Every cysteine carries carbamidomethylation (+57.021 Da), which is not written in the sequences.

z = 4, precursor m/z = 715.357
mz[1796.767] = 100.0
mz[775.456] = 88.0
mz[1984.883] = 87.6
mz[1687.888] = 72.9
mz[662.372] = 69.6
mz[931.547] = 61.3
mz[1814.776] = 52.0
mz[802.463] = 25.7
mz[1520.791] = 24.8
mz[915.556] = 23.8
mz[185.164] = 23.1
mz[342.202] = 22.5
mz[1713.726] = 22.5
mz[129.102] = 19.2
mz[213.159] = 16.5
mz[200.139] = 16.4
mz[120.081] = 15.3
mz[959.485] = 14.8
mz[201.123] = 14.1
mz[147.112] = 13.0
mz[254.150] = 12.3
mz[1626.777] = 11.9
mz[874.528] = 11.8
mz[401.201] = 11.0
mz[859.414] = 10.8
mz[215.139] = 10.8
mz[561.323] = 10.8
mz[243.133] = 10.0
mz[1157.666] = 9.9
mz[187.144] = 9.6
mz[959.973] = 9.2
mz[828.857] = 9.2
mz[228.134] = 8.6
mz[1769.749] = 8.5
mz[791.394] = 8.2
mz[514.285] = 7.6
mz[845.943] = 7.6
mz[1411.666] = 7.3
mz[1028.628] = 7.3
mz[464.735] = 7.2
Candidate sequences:
1) MSTGPDIHHFIM(ox)GSEGTLGVITEATIK (tentative)
2) M(ox)STGPDIHHFIMGSEGTLGVITEATIK (doubtful)
Protein: Alkyldihydroxyacetonephosphate synthase, peroxisomal (AGPS, O00116) | Location: 354-380 | Species: Homo sapiens | Observed mass: 2857.399 Da
Labelled peaks under the best match:
| m/z | ion |
|---|---|
| 120.081 | F immonium |
| 129.102 | y1-H2O |
| 147.112 | y1 |
| 185.164 | int. VI-CO |
| 187.144 | int. TL-CO |
| 213.159 | int. VI |
| 215.139 | int. TL |
| 401.201 | int. EGTL |
| 561.323 | y5 |
| 662.372 | y6 |
| 775.456 | y7 |
| 828.857 | b15^2 |
| 874.528 | y8 |
| 931.547 | y9 |
| 1713.726 | b16 |
| 1796.767 | b17-H2O |
| 1814.776 | b17 |
| 1984.883 | b19 |

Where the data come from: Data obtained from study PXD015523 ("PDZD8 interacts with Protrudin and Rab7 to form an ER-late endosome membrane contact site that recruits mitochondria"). Origin (species): Homo sapiens. Experimental condition: strain: HCT116; material: cells; treatment: DSP crosslinking; extract: immunoprecipitation, on-bead tryptic digest. Proteolysis was carried out with trypsin. Spectrometer: Q Exactive Plus. The software merged each recognised isotope cluster into one peak at charge 1.